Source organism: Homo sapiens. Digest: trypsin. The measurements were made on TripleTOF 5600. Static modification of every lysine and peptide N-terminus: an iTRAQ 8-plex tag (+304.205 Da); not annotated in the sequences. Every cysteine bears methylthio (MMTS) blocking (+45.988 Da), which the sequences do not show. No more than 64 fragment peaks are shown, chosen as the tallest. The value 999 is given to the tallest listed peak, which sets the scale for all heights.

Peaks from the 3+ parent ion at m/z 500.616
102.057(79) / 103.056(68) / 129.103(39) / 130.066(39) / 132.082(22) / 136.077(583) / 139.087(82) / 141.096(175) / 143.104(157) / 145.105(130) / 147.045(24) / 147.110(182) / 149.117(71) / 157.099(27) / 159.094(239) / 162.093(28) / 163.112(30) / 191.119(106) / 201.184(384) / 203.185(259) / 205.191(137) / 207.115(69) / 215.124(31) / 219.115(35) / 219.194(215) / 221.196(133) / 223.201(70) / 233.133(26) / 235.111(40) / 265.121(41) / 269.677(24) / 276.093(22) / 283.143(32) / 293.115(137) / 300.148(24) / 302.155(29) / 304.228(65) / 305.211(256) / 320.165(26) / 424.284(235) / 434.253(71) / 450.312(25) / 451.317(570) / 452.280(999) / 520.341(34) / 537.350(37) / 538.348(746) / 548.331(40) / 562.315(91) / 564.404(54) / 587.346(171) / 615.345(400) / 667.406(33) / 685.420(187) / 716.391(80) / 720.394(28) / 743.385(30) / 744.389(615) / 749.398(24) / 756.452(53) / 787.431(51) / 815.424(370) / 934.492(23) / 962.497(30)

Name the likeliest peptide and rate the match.
* FYEAFSK (0.99)

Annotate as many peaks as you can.
imm Y at 136.077, y2^2+ at 269.677, int(YE) at 293.115, cleaved tag at 305.211, a1 at 424.284, y5-18^2+ at 434.253, y1 at 451.317, b1 at 452.280, y2-18 at 520.341, y2 at 538.348, a2 at 587.346, b2 at 615.345, y3-18 at 667.406, y3 at 685.420, a3 at 716.391, b3 at 744.389, y4 at 756.452, a4 at 787.431, b4 at 815.424, a5 at 934.492, b5 at 962.497

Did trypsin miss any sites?
It has none.

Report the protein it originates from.
Heat shock protein HSP 90-beta (HSP90AB1, P08238), residues 429 to 435.

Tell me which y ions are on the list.
y1, y2, y3 and y4.